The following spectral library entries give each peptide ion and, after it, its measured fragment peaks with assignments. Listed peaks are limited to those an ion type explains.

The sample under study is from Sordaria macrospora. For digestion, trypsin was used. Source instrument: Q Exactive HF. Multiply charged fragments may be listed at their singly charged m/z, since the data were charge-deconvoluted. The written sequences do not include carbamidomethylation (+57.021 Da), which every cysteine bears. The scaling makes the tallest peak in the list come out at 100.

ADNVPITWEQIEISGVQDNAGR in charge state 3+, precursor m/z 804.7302
{175.119, 7} y1
{183.150, 9} internal PI-CO
{186.124, 11} internal NV-CO
{187.072, 9} b2
{197.128, 4} internal VP
{211.144, 8} internal PI
{214.119, 3} internal NV
{215.139, 5} internal IT
{225.123, 3} internal IE-H2O
{230.078, 6} internal DN
{232.141, 5} y2
{240.098, 3} internal EQ-H2O
{243.134, 6} internal IE
{258.109, 4} internal EQ
{260.139, 4} internal TW-CO
{273.120, 6} a3
{283.103, 3} b3-H2O
{288.135, 8} internal TW
{294.181, 4} internal PIT-H2O
{301.115, 64} b3
{303.178, 4} y3
{312.191, 13} internal PIT
{316.129, 3} internal WE
{321.652, 4} y6-H2O 2+
{353.182, 4} internal EQI-H2O
{371.192, 3} internal EQI
{372.189, 38} a4
{400.184, 28} b4
{417.223, 31} y4
{444.187, 4} internal WEQ
{497.232, 3} b5
{498.271, 6} internal PITW
{532.248, 26} y5
{545.235, 7} internal TWEQ
{557.273, 2} internal WEQI
{593.294, 3} b6-NH3
{610.320, 6} b6
{627.315, 14} internal PITWE
{642.300, 5} y6-H2O
{643.280, 8} y6-NH3
{660.306, 50} y6
{711.361, 5} b7
{755.375, 20} internal PITWEQ
{759.375, 18} y7
{799.378, 4} y8-NH3
{816.397, 69} y8
{886.401, 5} y9-NH3
{903.429, 100} y9
{998.504, 8} y10-H2O
{999.492, 4} y10-NH3
{1016.514, 42} y10
{1127.535, 9} y11-H2O
{1145.556, 42} y11
{1154.539, 5} b10
{1258.634, 18} y12
{1369.665, 5} y13-NH3
{1386.699, 8} y13
{1515.743, 5} y14
Estimated confidence: firm

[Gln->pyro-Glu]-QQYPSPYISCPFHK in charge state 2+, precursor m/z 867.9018
{120.082, 4} immonium F
{129.103, 8} y1-H2O
{130.087, 5} y1-NH3
{136.076, 47} immonium Y
{147.113, 10} y1
{212.104, 3} a2
{240.099, 17} b2
{266.162, 5} y2-H2O
{284.172, 10} y2
{330.146, 4} internal YPS-H2O
{348.155, 8} internal YPS
{374.210, 4} internal PYI
{403.162, 19} b3
{445.209, 6} internal YPSP
{500.220, 3} b4
{510.287, 3} y4-H2O
{528.295, 26} y4
{558.292, 3} internal PSPYI
{587.249, 9} b5
{618.297, 6} y10 2+
{688.325, 10} y5
{757.348, 4} y6-H2O
{775.357, 38} y6
{888.441, 24} y7
{1051.505, 12} y8
{1130.554, 6} y9-H2O
{1148.558, 100} y9
{1235.597, 13} y10
{1332.642, 41} y11
{1495.709, 8} y12
Estimated confidence: firm

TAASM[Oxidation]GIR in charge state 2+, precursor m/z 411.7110
{74.061, 24} a1
{86.097, 8} immonium L/I
{115.087, 6} internal AA-CO
{131.082, 2} internal AS-CO
{143.082, 4} internal AA
{145.098, 100} a2
{155.082, 2} b2-H2O
{159.076, 3} internal AS
{173.093, 62} b2
{175.119, 10} y1
{226.120, 3} b3-H2O
{244.130, 5} b3
{293.670, 1} y6-CH4SO 2+
{325.670, 2} y6 2+
{345.225, 10} y3
{428.264, 4} y4-CH4SO
{492.261, 5} y4
{515.295, 21} y5-CH4SO
{579.293, 26} y5
{586.332, 56} y6-CH4SO
{632.318, 6} y6-H2O
{650.330, 36} y6
{657.369, 7} y7-CH4SO
{703.355, 3} y7-H2O
Estimated confidence: firm